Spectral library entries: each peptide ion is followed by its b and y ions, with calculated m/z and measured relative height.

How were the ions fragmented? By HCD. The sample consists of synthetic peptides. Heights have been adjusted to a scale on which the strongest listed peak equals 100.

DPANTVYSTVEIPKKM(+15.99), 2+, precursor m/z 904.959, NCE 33
  166.053;45.5 y1
  213.087;76.1 b2
  284.124;24.5 b3
  294.148;24.6 y2
  398.167;16.1 b4
  499.215;20.3 b5
  519.296;100.0 y4
  598.283;13.9 b6
  632.380;13.5 y5
  761.346;6.6 b7
  1048.571;15.7 y9
  1211.634;16.4 y10

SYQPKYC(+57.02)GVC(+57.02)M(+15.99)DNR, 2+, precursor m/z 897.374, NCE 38
  175.119;12.5 y1
  251.103;25.7 b2
  289.162;100.0 y2
  379.161;9.9 b3
  404.189;6.7 y3
  551.224;3.0 y4
  659.771;6.2 y10^2+
  708.297;13.1 y11^2+
  711.255;6.5 y5
  767.372;3.5 b6
  867.345;13.1 y7
  1027.375;17.1 y8
  1190.439;22.9 y9
  1415.586;14.6 y11

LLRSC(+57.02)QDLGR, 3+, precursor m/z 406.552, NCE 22
  173.116;2.3 y3^2+
  175.119;2.2 y1
  227.175;12.5 b2
  232.140;28.0 y2
  315.673;9.2 b5^2+
  345.224;35.2 y3
  379.703;13.3 b6^2+
  437.216;29.9 b7^2+
  460.251;58.9 y4
  493.758;3.9 b8^2+
  496.241;100.0 y8^2+
  588.310;11.6 y5
  630.339;12.9 b5
  873.425;11.6 b7

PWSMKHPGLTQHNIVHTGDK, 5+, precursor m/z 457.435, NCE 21
  147.113;8.8 y1
  210.608;4.9 y4^2+
  279.138;2.0 y5^2+
  284.139;14.0 b2
  315.657;1.7 b5^2+
  319.161;5.1 y3
  328.672;2.2 y6^2+
  340.846;3.7 y9^3+
  371.171;2.6 b3
  384.187;24.7 b6^2+
  385.214;2.4 y7^2+
  420.209;16.3 y4
  442.235;14.9 y8^2+
  461.224;2.4 b8^2+
  467.568;11.0 b12^3+
  473.916;3.3 y13^3+
  505.582;4.6 b13^3+
  506.267;100.0 y14^3+
  510.765;10.2 y9^2+
  543.277;25.3 b14^3+
  551.953;4.2 y15^3+
  557.268;5.8 y5
  568.289;3.7 b10^2+
  576.300;4.1 b15^3+
  594.652;2.0 y16^3+
  621.986;1.7 b16^3+
  625.318;2.4 y11^2+
  630.307;6.6 b5
  632.319;7.0 b11^2+
  656.336;5.0 y6
  667.343;3.3 y18^3+
  681.860;2.4 y12^2+
  710.371;2.4 y13^2+
  767.366;2.3 b6

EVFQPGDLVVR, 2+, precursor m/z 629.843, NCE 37
  175.119;39.7 y1
  229.118;25.3 b2
  274.187;11.6 y2
  373.256;7.8 y3
  486.340;46.2 y4
  601.367;23.6 y5
  658.388;14.6 y6
  755.441;100.0 y7
  883.500;6.4 y8
  1030.568;12.6 y9

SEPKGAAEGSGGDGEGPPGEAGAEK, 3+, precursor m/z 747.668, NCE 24
  147.113;6.1 y1
  217.082;17.3 b2
  276.155;5.3 y2
  347.193;5.8 y3
  379.688;4.3 y8^2+
  404.214;9.5 y4
  428.214;93.0 y9^2+
  456.725;51.0 y10^2+
  457.714;9.0 b10^2+
  475.251;14.2 y5
  521.246;7.9 y11^2+
  549.757;11.4 y12^2+
  572.249;11.8 b13^2+
  600.760;14.0 b14^2+
  607.270;6.7 y13^2+
  641.325;5.4 b7
  661.315;10.5 y7
  664.292;14.5 y15^2+
  665.281;72.3 b15^2+
  693.792;49.0 b16^2+
  736.318;15.1 y17^2+
  742.318;58.2 b17^2+
  758.368;42.9 y8
  770.368;8.1 b8
  855.421;67.3 y9
  883.877;10.5 b20^2+
  912.442;100.0 y10
  914.421;13.8 b10
  919.395;5.8 b21^2+
  971.443;6.9 b11
  983.425;9.9 b23^2+
  1012.961;21.8 y23^2+
  1098.506;11.2 y12
  1143.491;11.2 b13
  1329.555;21.0 b15
  1386.577;20.2 b16

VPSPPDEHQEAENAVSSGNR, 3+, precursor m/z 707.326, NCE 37
  175.119;25.7 y1
  197.128;28.1 b2
  284.160;11.8 b3
  289.162;2.5 y2
  346.183;10.3 y3
  433.215;18.9 y4
  494.230;3.1 b9^2+
  520.247;100.0 y5
  558.751;2.0 b10^2+
  594.270;4.7 b11^2+
  619.316;52.2 y6
  690.353;24.7 y7
  699.821;9.4 y13^2+
  715.813;1.5 b13^2+
  751.331;1.7 b14^2+
  764.343;4.6 y14^2+
  804.396;36.1 y8
  821.856;4.3 y15^2+
  870.383;22.8 y16^2+
  916.408;3.8 b18^2+
  918.909;64.5 y17^2+
  933.438;19.7 y9
  962.425;12.8 y18^2+
  987.453;3.6 b9
  1004.476;27.3 y10
  1116.496;6.4 b10
  1133.518;21.3 y11
  1261.577;16.3 y12
  1398.636;7.7 y13
  1527.678;3.0 y14
  1642.705;2.7 y15
  1739.758;5.8 y16

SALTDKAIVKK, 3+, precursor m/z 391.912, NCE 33
  147.113;100.0 y1
  159.076;81.1 b2
  272.160;9.8 b3
  275.208;79.7 y2
  343.750;21.5 y6^2+
  374.276;37.5 y3
  401.263;24.2 y7^2+
  451.787;78.9 y8^2+
  487.360;29.0 y4
  508.329;34.2 y9^2+
  543.848;8.5 y10^2+
  558.397;47.7 y5
  686.492;28.1 y6
  801.519;42.8 y7
  902.567;25.1 y8